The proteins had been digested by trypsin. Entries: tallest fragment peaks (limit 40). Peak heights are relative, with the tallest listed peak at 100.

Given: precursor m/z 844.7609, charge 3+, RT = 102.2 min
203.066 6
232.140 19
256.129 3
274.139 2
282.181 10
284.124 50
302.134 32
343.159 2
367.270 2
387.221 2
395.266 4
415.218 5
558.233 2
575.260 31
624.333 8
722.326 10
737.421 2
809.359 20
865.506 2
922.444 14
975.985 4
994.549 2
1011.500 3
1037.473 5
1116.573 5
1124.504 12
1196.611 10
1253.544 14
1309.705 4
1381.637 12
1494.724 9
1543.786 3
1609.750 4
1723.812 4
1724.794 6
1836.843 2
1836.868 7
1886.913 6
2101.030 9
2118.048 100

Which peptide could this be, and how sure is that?
1. DSVIPALLNDLKESDISFPMDGR (99%)

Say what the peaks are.
y19: 2118.048
b3-H2O: 284.124
b3: 302.134
y5: 575.260
y7: 809.359
y2: 232.140
y11: 1253.544
y8: 922.444
y10: 1124.504
y12: 1381.637
internal IPA: 282.181
y6: 722.326
y19-NH3: 2101.030
y13: 1494.724
internal PALLND: 624.333
y16: 1836.868
b2: 203.066
b4: 415.218
y9: 1037.473
y14: 1609.750
internal IPAL: 395.266
internal LND: 343.159
a3: 274.139
y5-NH3: 558.233
a4: 387.221

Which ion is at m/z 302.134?
Peak at m/z 302.134, assigned b3: the first 3 residues (DSV), charge 1+.

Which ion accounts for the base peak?
The peak at m/z 2118.048 is assigned to y19, which represents the last 19 residues (PALLNDLKESDISFPMDGR), charge 1+.

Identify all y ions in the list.
y2, y5, y6, y7, y8, y9, y10, y11, y12, y13, y14, y16 and y19.